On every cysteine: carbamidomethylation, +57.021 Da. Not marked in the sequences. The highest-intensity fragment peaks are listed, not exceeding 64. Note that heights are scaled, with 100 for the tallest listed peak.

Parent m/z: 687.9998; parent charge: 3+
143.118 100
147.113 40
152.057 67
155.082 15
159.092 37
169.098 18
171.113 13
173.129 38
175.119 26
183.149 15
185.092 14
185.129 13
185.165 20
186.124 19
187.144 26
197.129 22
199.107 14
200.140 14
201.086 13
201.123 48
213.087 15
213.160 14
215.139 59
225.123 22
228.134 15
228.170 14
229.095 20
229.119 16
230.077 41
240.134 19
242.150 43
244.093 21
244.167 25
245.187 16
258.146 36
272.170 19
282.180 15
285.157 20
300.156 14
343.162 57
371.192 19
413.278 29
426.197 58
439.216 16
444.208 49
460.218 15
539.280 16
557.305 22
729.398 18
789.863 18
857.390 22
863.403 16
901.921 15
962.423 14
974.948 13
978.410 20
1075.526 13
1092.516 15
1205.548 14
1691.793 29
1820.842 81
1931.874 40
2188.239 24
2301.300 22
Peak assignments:
ion	m/z
y1	147.113
b2-17	225.123
b2	242.150
y2-18	258.146
b3	371.192
y3	439.216
y13^2	789.863
y7	857.390
y15-18^2	901.921
y16^2	974.948
b9	1092.516
y14	1691.793
y15	1820.842
y16-17	1931.874
Suggested sequence: IQEITEQLDITTSEYEK plus a sodium ion in place of a proton (+21.982 Da), site not determined (very likely, 90%)
Protein match: 60 kDa heat shock protein, mitochondrial (Hspd1, P63038) | Residues: 371-387 | Measured neutral mass: 2060.978 Da

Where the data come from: Organism: Mus musculus. Conditions of this sample: strain: NOD; material: pancreatic islets. The sample was digested using trypsin. Run on timsTOF. These are deconvoluted peaks, so an ion of higher charge, the precursor included, can appear at its 1+ m/z.